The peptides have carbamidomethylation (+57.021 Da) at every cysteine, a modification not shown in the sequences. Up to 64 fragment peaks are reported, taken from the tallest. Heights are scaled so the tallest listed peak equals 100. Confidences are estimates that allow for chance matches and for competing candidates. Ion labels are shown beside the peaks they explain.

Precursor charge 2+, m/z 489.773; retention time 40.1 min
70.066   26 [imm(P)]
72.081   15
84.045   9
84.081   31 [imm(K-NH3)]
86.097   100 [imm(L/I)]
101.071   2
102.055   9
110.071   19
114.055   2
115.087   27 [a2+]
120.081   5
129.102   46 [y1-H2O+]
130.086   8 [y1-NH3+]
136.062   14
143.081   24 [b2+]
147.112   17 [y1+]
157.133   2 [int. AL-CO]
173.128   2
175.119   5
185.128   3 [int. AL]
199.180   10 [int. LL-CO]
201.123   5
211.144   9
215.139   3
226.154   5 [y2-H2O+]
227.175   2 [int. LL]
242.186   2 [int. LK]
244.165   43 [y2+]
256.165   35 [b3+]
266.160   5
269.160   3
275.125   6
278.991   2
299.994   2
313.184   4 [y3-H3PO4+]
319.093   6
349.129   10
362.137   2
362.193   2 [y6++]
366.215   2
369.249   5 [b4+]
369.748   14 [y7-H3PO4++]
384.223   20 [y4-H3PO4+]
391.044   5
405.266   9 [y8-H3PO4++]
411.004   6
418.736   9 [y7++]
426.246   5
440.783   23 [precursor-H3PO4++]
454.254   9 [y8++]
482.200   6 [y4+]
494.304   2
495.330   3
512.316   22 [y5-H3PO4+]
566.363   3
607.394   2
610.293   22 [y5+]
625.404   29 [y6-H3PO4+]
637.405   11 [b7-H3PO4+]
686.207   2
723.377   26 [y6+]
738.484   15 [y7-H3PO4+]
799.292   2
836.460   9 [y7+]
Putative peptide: AALLKAS(+79.97)PK [99%]
Modifications: phosphorylation on S7
Monoisotopic mass: 977.5311 Da
Cleavages seen: 7 of 8
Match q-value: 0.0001

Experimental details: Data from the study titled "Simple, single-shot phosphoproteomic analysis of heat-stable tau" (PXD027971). The study covers Macaca mulatta and Rattus norvegicus. Sample details: material: dorsolateral prefrontal cortex; time: 7 years of age; age group: young; extract: heat-stable fraction, TiO2 phosphopeptide enrichment. Protease used: trypsin. Recorded on Q Exactive.